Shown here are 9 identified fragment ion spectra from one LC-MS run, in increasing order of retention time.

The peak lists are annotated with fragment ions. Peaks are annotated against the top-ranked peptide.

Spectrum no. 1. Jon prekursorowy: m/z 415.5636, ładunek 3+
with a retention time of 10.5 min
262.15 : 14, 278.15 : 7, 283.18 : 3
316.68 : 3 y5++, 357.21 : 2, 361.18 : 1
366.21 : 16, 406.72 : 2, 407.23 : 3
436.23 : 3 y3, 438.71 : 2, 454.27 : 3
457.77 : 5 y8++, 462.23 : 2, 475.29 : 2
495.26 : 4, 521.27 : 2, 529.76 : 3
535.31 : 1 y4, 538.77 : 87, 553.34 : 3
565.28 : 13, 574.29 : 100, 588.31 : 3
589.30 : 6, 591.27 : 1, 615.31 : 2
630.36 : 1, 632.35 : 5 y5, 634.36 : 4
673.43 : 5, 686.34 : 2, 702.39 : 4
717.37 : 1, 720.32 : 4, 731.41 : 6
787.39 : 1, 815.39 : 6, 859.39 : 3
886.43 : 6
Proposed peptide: DSKPGKPVFNR - probable

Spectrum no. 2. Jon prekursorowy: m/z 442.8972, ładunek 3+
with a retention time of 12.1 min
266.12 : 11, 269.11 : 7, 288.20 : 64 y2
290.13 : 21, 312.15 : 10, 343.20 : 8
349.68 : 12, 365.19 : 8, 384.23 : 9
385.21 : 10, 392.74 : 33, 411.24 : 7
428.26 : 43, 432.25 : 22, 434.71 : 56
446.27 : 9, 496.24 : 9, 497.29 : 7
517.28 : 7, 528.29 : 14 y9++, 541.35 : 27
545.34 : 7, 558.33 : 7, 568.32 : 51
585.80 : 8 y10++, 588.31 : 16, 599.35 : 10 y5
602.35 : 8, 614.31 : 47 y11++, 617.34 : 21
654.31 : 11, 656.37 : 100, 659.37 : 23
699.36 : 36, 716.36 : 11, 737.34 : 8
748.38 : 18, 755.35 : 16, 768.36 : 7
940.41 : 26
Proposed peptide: VGDNRGEPVDIR - probable
Likely co-fragmented peptide: VKDLPGVR, charge 2, m/z 442.27; its peaks: 343.20 [b3], 428.26 [y4], 541.35 [y5], 656.37 [y6]

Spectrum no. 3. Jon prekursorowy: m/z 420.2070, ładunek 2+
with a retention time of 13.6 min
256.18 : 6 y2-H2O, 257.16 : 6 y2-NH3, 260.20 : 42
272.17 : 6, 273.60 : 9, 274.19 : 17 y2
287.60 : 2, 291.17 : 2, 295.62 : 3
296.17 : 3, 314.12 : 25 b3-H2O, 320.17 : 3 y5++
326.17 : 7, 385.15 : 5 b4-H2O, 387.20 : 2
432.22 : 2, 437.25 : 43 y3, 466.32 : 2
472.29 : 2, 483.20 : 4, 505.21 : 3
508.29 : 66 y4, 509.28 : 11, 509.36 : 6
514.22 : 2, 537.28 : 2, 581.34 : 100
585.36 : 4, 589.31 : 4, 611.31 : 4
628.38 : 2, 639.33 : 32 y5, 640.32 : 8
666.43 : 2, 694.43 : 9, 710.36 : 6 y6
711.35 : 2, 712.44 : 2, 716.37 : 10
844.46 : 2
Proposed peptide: EAMAYVR - secure

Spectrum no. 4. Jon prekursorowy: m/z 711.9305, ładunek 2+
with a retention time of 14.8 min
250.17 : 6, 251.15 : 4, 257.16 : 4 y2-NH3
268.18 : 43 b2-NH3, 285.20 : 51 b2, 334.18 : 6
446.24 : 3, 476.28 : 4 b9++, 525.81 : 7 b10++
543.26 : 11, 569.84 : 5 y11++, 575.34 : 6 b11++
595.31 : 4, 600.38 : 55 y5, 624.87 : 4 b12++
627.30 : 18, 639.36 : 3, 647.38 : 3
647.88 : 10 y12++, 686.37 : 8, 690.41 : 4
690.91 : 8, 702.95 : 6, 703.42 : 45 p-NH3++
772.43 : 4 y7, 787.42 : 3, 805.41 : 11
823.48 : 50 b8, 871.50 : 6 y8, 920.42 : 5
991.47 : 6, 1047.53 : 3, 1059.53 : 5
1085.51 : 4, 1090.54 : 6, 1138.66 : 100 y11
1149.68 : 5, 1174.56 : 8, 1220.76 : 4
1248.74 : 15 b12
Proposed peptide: KRPAVVGDQVVVR - secure
Likely co-fragmented peptide: AYVVADPC[Carbamidomethyl]IKC[Carbamidomethyl]K, charge 2, m/z 712.36; its peaks: 334.18 [b3], 805.41 [y6], 991.47 [y8], 1090.54 [y9]

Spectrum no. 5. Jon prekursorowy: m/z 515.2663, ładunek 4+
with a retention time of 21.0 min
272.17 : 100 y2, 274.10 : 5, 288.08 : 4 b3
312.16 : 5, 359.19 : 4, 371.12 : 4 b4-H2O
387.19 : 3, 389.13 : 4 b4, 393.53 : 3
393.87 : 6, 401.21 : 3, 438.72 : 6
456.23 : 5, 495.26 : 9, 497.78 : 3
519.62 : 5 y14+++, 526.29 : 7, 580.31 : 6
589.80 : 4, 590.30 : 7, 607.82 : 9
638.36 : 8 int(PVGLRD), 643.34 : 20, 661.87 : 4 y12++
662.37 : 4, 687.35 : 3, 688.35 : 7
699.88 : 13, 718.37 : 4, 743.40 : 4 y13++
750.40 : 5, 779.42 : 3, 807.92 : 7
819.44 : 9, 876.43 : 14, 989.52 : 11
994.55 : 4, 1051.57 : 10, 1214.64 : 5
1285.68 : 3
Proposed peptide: GDDTLAYGPMKPVGLRDPR - probable
Likely co-fragmented peptide: VASEGIIGTYVHSGR, charge 3, m/z 515.94; its peaks: 387.19 [b4], 456.23 [y4], 876.43 [y8], 989.52 [y9]

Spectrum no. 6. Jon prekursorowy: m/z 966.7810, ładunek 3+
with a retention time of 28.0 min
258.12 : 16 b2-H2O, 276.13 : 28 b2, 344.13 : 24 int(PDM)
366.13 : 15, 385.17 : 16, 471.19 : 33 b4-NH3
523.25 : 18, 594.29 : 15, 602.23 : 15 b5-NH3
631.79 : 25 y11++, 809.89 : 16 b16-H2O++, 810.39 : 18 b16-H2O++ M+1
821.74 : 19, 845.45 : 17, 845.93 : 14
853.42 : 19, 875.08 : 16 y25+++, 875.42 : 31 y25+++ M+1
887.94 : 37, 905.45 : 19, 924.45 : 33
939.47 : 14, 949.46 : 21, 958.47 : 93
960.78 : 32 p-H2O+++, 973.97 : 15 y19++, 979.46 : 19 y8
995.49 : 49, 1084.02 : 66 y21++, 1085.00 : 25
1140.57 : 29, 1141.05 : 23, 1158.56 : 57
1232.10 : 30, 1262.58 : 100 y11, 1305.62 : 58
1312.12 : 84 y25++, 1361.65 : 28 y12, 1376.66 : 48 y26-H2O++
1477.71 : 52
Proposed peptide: QFPDMIGYASQGGGKVPADYGWNTNPK - probable
Likely co-fragmented peptide: QGTGLTAFYAANSLSNYR, charge 2, m/z 967.47; its peaks: 853.42 [y7], 924.45 [y8], 995.49 [y9], 1158.56 [y10], 1305.62 [y11], 1477.71 [y13]

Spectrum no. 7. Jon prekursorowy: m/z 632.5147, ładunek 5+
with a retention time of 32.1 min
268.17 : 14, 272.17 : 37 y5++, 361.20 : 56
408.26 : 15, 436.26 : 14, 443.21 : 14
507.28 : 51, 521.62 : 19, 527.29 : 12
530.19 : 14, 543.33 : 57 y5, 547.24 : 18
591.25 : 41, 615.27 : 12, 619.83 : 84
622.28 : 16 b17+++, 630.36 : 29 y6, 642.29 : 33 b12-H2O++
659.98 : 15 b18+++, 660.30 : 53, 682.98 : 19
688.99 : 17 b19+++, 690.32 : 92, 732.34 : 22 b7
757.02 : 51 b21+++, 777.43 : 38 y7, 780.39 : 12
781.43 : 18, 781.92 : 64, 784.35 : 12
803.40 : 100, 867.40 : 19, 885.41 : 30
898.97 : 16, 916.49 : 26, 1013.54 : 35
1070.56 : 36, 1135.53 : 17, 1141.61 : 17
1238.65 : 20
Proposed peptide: HVTGEAHPPDYPHQPSNISFGIFSPLTGR - probable
Likely co-fragmented peptide: QAMDTIPAGPIIVDDWR, charge 3, m/z 633.32; its peaks: 361.20 [y2], 591.25 [y4], 660.30 [b6], 690.32 [y5], 803.40 [y6], 885.41 [b9], 916.49 [y7], 1013.54 [y8], 1070.56 [y9], 1238.65 [y11]

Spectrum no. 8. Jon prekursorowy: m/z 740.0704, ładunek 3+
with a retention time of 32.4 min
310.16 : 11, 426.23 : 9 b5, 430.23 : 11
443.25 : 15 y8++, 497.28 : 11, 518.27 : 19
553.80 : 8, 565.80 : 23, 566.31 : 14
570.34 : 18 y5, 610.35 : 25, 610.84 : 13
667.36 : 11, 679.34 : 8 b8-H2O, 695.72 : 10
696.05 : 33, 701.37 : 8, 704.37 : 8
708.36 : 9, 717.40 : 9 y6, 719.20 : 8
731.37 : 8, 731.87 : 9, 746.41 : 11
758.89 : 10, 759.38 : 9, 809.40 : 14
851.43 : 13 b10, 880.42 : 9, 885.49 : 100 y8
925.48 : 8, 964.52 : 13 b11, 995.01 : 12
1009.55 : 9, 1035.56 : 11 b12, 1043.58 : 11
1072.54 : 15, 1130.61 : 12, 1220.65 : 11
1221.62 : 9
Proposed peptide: IPGGTPSSPGLAANLPAFPANLR - probable

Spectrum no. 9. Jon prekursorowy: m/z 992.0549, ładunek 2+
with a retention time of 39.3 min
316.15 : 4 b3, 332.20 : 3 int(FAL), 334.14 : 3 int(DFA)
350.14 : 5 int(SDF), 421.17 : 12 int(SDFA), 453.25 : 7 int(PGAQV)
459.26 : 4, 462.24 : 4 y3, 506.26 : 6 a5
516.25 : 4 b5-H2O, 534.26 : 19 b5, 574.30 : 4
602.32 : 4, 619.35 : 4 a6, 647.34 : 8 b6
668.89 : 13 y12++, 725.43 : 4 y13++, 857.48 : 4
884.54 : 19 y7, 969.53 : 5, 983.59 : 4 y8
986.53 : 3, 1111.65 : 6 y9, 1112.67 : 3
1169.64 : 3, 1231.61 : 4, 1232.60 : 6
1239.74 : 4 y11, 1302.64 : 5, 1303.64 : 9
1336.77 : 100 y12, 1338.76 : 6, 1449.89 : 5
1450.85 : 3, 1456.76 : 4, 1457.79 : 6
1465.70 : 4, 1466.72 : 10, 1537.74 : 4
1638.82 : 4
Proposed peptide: LSDFALPGAQVPVLITWR - probable
Likely co-fragmented peptide: MLVTAYADMQAVIDAVNR, charge 2, m/z 991.00; its peaks: 459.26 [y4], 574.30 [y5], 857.48 [y8], 1231.61 [y11]

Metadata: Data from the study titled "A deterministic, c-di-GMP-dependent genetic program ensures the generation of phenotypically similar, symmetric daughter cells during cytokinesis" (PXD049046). Organism: Myxococcus xanthus. Recorded for this sample: material: cells; treatment: biotin 100 µM and cephalexin 35 µg/ml; time: 4 h; medium: 1% CTT liquid medium; extract: streptavidin enrichment of biotinylated proteins, on-bead tryptic digest. Proteolysis: trypsin. The instrument was Orbitrap Exploris 480, and the fragmentation method was HCD.